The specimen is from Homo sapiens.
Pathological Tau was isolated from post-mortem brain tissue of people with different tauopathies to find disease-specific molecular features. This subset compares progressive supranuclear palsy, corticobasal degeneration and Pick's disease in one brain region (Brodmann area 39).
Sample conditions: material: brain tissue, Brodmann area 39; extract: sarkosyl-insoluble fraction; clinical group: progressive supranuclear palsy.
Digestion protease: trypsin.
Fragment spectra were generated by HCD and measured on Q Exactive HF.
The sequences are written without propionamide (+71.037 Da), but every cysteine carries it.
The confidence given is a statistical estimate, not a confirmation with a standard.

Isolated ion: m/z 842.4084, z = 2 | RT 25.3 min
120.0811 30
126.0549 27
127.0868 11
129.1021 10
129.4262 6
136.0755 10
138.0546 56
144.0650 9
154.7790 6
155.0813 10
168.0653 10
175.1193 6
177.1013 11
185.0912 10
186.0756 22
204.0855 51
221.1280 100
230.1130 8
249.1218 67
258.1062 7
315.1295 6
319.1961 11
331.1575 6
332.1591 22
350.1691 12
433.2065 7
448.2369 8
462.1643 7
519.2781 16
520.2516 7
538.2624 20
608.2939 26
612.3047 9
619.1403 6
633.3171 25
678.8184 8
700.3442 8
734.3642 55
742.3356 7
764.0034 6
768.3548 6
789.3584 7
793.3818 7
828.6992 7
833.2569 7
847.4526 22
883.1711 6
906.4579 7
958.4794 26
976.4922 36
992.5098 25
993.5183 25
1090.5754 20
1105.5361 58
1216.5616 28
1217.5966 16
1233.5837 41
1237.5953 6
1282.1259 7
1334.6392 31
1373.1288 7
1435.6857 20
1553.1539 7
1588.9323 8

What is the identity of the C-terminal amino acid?
K, that is, lysine.

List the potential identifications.
TFTTQET[Formyl]ITNAETAK
Conf.: 90%

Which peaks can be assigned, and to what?
y3 at 319.1961, y4 at 448.2369, y5 at 519.2781, y6 at 633.3171, y7 at 734.3642, y8 at 847.4526, y9 at 976.4922, y10 at 1105.5361, y11 at 1233.5837, y12 at 1334.6392, y13 at 1435.6857, b2 at 249.1218, b3 at 350.1691, y1-H2O at 129.1021, y9-H2O at 958.4794, y11-NH3 at 1216.5616, y11-H2O++ at 608.2939, b3-H2O at 332.1591, b4-H2O at 433.2065, a2 at 221.1280, int(TQ) at 230.1130, int(QE) at 258.1062, int(NAE) at 315.1295, int(TTQ) at 331.1575, imm F at 120.0811

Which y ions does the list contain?
y3, y4, y5, y6, y7, y8, y9, y10, y11, y12 and y13.

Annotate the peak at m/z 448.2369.
What appears at m/z 448.2369 is y4, namely the last 4 residues (ETAK), charge 1+.

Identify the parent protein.
Glucose-6-phosphate isomerase (GPI, P06744), residues 212 to 226.

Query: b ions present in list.
b2 and b3.